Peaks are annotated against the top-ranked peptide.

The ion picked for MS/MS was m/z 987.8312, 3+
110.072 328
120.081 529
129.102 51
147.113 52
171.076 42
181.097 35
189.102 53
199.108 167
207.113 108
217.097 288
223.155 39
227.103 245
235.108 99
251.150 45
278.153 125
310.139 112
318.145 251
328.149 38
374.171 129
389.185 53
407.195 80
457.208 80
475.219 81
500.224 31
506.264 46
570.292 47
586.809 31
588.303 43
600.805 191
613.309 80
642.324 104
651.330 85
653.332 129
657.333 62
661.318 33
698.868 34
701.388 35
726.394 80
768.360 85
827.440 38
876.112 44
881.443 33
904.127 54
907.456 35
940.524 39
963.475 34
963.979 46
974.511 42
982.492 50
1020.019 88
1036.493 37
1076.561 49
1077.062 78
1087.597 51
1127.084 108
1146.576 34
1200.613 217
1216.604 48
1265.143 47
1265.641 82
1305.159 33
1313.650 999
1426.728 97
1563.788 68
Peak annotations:
ion	m/z
y1 +K	147.11
y2 +M	278.15
y3 +E	407.20
y4 +V	506.26
y5 +F	653.33
y6 +D	768.36
y7 +I	881.44
y8 +T	982.49
y11 +PSF	1313.65
y12 +I	1426.73
y13 +H	1563.79
y16++ +NTF	963.48
y17++ +L	1020.02
y18++ +I	1076.56
y19++ +T	1127.08
y20++ +F	1200.61
y21++ +E	1265.14
y22+++ +P	876.11
b2 +FS	235.11
y1-H2O	129.10
y3-H2O	389.19
y22-NH3++	1305.16
b2-H2O	217.10
b3-H2O	318.15
a2	207.11
int(TP-H2O)	181.10
int(TP)	199.11
int(HI-CO)	223.16
int(PE)	227.10
int(HI)	251.15
int(TPE-H2O)	310.14
int(TPE)	328.15
int(PEF)	374.17
int(TPEF)	475.22
int(NTFH)	500.22
int(PEFTI)	588.30
int(PSFTID)	661.32
int(PEFTIL)	701.39
imm. H	110.07
imm. F	120.08
y16++ iso1	963.98
y18++ iso1	1077.06
y21++ iso1	1265.64
First choice: FSTPEFTILNTFHIPSFTIDFVEMK - almost certain
PTMs: none
Monoisotopic mass: 2960.4670 Da
Mass error: +1.6 ppm
Cleavages seen: 19 of 24
Organism: Homo sapiens
Precursor neutral mass: 2960.472 Da
Residues whose order the peaks leave open: F1-S2, N10-F12, P15-F17

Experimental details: The sample derives from Homo sapiens. Recorded for this sample: material: blood plasma; clinical group: obesity; extract: undepleted plasma digest. Digested with trypsin. Dissociation method: HCD.